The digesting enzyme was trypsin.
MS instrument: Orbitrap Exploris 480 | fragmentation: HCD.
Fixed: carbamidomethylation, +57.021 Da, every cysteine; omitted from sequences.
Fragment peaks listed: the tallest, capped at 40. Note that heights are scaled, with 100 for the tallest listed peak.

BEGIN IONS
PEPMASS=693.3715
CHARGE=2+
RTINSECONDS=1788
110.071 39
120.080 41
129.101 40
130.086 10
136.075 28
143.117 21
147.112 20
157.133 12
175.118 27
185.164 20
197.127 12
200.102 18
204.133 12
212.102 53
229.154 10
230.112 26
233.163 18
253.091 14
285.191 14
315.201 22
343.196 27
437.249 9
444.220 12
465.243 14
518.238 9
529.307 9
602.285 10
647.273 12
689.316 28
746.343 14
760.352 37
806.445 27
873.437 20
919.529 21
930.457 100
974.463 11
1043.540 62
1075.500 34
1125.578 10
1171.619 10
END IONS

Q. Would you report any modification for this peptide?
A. Nope.

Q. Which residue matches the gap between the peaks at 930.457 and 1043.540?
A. A gap of 113.083 fits leucine or isoleucine (L/I), residue mass 113.084.

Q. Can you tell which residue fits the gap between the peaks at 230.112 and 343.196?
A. The residue matching the gap of 113.084 is leucine or isoleucine (L/I), residue mass 113.084.

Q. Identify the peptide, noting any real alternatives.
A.
1. GTAIIGLASASGPDR (confidence 0.99)

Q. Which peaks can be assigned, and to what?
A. y1 (175.118), b3-H2O (212.102), b3 (230.112), a4 (315.201), b4 (343.196), y4 (444.220), y6 (602.285), y7 (689.316), y8 (760.352), y9 (873.437), y10 (930.457), y11 (1043.540)
Probably mixed in: AAGITDIVECGPGK (2+), giving y1 (147.112), b3 (200.102), y2 (204.133), y5 (518.238), y6 (647.273), y7 (746.343), y10 (1075.500)